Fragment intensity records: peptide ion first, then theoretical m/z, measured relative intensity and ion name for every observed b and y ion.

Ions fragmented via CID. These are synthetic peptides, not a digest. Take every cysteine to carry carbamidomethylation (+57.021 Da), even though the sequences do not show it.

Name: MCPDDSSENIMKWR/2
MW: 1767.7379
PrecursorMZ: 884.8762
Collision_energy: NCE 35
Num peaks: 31
292.078 5 b2
361.198 5 y2
389.131 1 b3
489.293 5 y3
504.158 1 b4
532.271 1 y8++
575.787 3 y9++
619.185 3 b5
620.334 10 y4
633.301 9 y10++
690.814 2 y11++
704.781 1 b12++
706.217 1 b6
733.418 3 y5
739.341 100 y12++
793.249 1 b7
819.356 12 y13++
847.461 7 y6
922.292 1 b8
976.503 4 y7
1036.335 1 b9
1063.535 6 y8
1149.419 2 b10
1150.567 18 y9
1265.594 8 y10
1280.459 1 b11
1380.621 2 y11
1408.554 1 b12
1477.674 28 y12
1594.633 1 b13
1637.705 1 y13

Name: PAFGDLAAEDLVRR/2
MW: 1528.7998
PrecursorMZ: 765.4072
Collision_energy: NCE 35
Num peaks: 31
316.166 4 b3
331.220 1 y2
373.187 5 b4
429.743 2 y7++
430.288 2 y3
465.262 4 y8++
488.214 28 b5
521.804 100 y9++
543.373 52 y4
579.317 6 y10++
601.298 6 b6
607.828 7 y11++
658.399 18 y5
672.335 10 b7
678.351 4 b13++
681.362 19 y12++
716.881 13 y13++
743.372 9 b8
787.442 2 y6
858.479 5 y7
872.415 10 b9
929.516 6 y8
987.442 41 b10
1042.600 17 y9
1100.526 1 b11
1157.627 7 y10
1199.594 2 b12
1214.649 2 y11
1355.695 20 b13
1361.717 1 y12
1432.754 1 y13

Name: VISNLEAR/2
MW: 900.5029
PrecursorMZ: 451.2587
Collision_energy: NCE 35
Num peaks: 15
175.119 1 y1
213.160 25 b2
246.156 4 y2
300.192 3 b3
345.182 2 y6++
375.199 10 y3
401.725 1 y7++
414.235 1 b4
488.283 3 y4
527.319 4 b5
602.326 4 y5
656.361 2 b6
689.358 100 y6
727.398 1 b7
802.442 2 y7

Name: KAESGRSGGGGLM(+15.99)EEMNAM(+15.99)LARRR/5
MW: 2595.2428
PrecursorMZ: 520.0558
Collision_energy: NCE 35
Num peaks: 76
163.112 1 y3+++
165.095 1 b3++
166.114 1 y2++
175.119 7 y1
186.791 1 y4+++
200.139 1 b2
210.450 1 b6+++
237.121 1 b5++
239.461 1 b7+++
244.164 2 y3++
277.475 4 b9+++
279.683 1 y4++
297.176 3 y7+++
315.172 1 b6++
315.490 1 b11+++
331.220 3 y2
335.191 2 y8+++
336.225 1 y5++
353.184 3 b12+++
378.871 8 y9+++
387.199 5 b8++
402.196 33 b13+++
409.743 5 y6++
416.214 11 b4
421.885 7 y10+++
444.220 8 b10++
445.210 22 b14+++
445.261 22 y7++
472.731 22 b11++
473.235 22 b5
488.225 29 b15+++
502.283 73 y8++
513.911 20 y12+++
529.273 100 b12++
531.905 3 b16+++
558.358 5 y4
567.803 80 y9++
570.613 7 y14+++
589.620 7 y15+++
593.598 6 b18+++
602.791 25 b13++
608.627 7 y16+++
627.634 13 y17+++
629.337 6 b6
632.324 54 y10++
642.610 5 b19+++
656.645 9 y18+++
667.312 34 b14++
671.442 6 y5
680.305 8 b20+++
696.845 69 y11++
708.679 2 y19+++
716.369 14 b7
727.686 3 y20+++
731.833 26 b15++
756.697 3 y21+++
770.363 6 y12++
773.390 1 b8
797.353 5 b16++
799.711 2 y22+++
808.051 1 b23+++
818.478 1 y6
823.390 2 y23+++
830.411 1 b9
854.375 2 b17++
855.416 1 y14++
887.433 1 b10
889.515 1 y7
889.893 1 b18++
912.437 2 y16++
944.454 1 b11
963.411 1 b19++
1055.472 1 b21++
1057.538 1 b12
1062.515 1 y19++
1133.522 1 b22++

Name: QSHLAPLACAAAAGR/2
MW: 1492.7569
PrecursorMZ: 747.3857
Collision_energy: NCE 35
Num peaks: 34
216.098 1 b2
232.140 1 y2
303.178 3 y3
353.157 5 b3
374.182 4 y8++
374.211 4 b7++
374.215 4 y4
445.252 4 y5
466.241 10 b4
479.250 3 y10++
514.769 3 y11++
516.289 7 y6
525.263 2 b10++
537.278 34 b5
571.311 2 y12++
596.301 2 b12++
634.331 3 b6
639.840 40 y13++
660.330 3 b14++
676.320 15 y7
683.356 53 y14++
818.452 3 b8
860.441 4 y9
957.493 100 y10
978.483 3 b9
1028.531 53 y11
1049.520 1 b10
1120.557 3 b11
1141.615 13 y12
1191.594 3 b12
1262.631 1 b13
1278.674 2 y13
1319.652 2 b14
1365.706 2 y14

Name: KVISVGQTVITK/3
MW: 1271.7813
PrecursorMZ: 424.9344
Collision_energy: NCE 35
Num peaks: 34
147.113 9 y1
171.131 1 b3++
181.126 1 y3++
228.171 6 b2
230.660 6 y4++
248.160 19 y2
264.181 7 b5++
281.184 16 y5++
292.692 25 b6++
341.255 34 b3
345.213 30 y6++
356.721 71 b7++
361.245 59 y3
373.724 50 y7++
423.258 1 y8++
428.287 21 b4
456.779 61 b9++
460.313 40 y4
466.774 28 y9++
513.321 18 b10++
523.316 5 y10++
527.355 100 b5
561.361 76 y5
563.845 40 b11++
572.850 4 y11++
584.377 28 b6
689.419 14 y6
712.435 13 b7
746.441 12 y7
813.483 4 b8
845.509 1 y8
912.551 1 b9
932.541 1 y9
1126.683 1 b11

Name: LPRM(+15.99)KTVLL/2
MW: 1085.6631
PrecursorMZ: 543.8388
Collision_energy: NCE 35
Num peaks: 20
211.144 1 b2
245.186 7 y2
287.202 1 y5++
344.254 1 y3
367.245 2 b3
372.215 2 b6++
421.749 36 b7++
438.770 1 y7++
445.302 1 y4
478.292 100 b8++
487.297 22 y8++
514.281 1 b4
573.397 1 y5
642.376 6 b5
720.432 1 y6
743.423 3 b6
842.492 16 b7
876.534 1 y7
955.576 1 b8
973.586 1 y8

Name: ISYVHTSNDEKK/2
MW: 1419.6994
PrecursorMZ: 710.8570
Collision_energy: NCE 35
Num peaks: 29
201.123 1 b2
275.208 13 y2
351.184 1 b6++
360.680 1 y6++
364.187 10 b3
404.250 18 y3
411.204 1 y7++
463.255 7 b4
479.733 18 y8++
509.235 1 b9++
519.277 6 y4
529.267 16 y9++
573.757 4 b10++
600.314 27 b5
610.799 45 y10++
633.320 6 y5
637.804 13 b11++
654.315 37 y11++
720.352 22 y6
788.394 3 b7
821.400 65 y7
902.437 4 b8
958.459 100 y8
1017.464 39 b9
1057.527 16 y9
1146.506 45 b10
1220.591 5 y10
1274.601 19 b11
1307.623 1 y11

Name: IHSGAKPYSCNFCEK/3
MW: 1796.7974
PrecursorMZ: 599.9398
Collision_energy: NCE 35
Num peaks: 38
198.106 1 b4++
218.597 1 y3++
251.150 13 b2
276.155 8 y2
292.131 1 y4++
338.182 3 b3
346.198 1 b7++
349.152 1 y5++
395.204 3 b4
427.730 4 b8++
429.168 1 y6++
436.186 5 y3
466.241 2 b5
471.246 2 b9++
472.684 1 y7++
551.261 3 b10++
554.215 18 y8++
583.254 6 y4
594.336 36 b6
602.742 1 y9++
666.789 3 y10++
681.817 2 b12++
691.389 1 b7
697.297 2 y5
702.308 1 y11++
730.818 21 y12++
761.832 1 b13++
774.334 100 y13++
842.864 1 y14++
854.452 1 b8
857.328 1 y6
941.484 1 b9
944.360 2 y7
1101.515 1 b10
1107.423 1 y8
1204.476 5 y9
1215.557 1 b11
1332.571 1 y10

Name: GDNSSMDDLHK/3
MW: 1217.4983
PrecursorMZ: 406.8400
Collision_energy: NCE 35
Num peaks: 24
147.113 1 y1
173.056 12 b2
199.132 2 y3++
256.645 2 y4++
284.172 1 y2
287.099 1 b3
314.158 2 y5++
374.131 2 b4
379.679 5 y6++
397.256 23 y3
423.195 13 y7++
461.163 1 b5
466.711 23 y8++
512.283 1 y4
523.732 100 y9++
536.704 2 b10++
581.246 2 y10++
592.203 1 b6
627.310 4 y5
707.230 1 b7
758.350 1 y6
822.257 1 b8
845.382 1 y7
1072.400 1 b10

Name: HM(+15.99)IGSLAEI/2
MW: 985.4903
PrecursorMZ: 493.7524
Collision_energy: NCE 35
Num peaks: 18
228.107 1 b4++
261.145 10 y2
285.102 1 b2
328.165 1 b6++
332.182 6 y3
363.684 25 b7++
398.186 3 b3
428.205 100 b8++
445.266 3 y4
455.207 2 b4
532.298 1 y5
542.239 5 b5
589.319 2 y6
655.323 18 b6
702.403 1 y7
726.360 41 b7
849.439 1 y8
855.403 65 b8